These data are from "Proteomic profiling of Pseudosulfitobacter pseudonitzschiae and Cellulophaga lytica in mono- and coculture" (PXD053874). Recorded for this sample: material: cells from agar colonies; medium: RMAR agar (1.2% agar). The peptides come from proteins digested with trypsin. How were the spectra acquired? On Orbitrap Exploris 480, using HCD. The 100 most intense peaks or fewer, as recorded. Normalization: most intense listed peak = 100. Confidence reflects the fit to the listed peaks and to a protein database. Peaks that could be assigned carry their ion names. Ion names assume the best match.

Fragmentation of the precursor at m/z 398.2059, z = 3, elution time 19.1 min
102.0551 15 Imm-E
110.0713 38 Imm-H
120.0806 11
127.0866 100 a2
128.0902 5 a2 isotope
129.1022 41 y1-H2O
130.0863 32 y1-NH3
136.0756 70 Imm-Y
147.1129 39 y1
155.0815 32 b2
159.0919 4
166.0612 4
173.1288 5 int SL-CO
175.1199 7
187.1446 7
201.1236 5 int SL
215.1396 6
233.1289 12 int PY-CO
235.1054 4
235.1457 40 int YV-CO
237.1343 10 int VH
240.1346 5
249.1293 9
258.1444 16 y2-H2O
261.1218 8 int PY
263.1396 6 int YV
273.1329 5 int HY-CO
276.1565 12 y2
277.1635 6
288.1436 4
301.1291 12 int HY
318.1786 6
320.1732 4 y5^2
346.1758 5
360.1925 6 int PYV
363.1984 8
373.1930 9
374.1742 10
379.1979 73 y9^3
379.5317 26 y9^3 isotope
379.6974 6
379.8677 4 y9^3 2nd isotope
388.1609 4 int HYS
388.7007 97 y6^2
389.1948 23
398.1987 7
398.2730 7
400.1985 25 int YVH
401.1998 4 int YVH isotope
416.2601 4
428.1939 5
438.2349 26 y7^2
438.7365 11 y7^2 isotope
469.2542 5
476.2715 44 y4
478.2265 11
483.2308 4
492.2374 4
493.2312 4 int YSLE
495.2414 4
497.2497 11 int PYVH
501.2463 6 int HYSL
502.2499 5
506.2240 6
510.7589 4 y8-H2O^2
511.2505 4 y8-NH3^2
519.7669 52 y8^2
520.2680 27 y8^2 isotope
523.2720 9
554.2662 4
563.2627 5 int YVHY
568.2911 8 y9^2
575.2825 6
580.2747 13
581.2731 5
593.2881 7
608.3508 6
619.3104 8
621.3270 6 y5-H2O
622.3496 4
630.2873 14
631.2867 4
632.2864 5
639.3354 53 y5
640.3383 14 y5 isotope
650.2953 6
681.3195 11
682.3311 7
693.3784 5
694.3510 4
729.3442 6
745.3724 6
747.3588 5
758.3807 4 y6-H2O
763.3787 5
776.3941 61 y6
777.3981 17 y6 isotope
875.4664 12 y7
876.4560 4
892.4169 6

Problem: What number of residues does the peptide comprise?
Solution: Residues: 10.

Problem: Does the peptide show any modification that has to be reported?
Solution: Negative.

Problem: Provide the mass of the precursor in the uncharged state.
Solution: A neutral mass of 1191.596 Da follows from (m/z − 1.00728) × 3.

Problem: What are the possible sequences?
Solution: GPYVHYSLEK - 0.99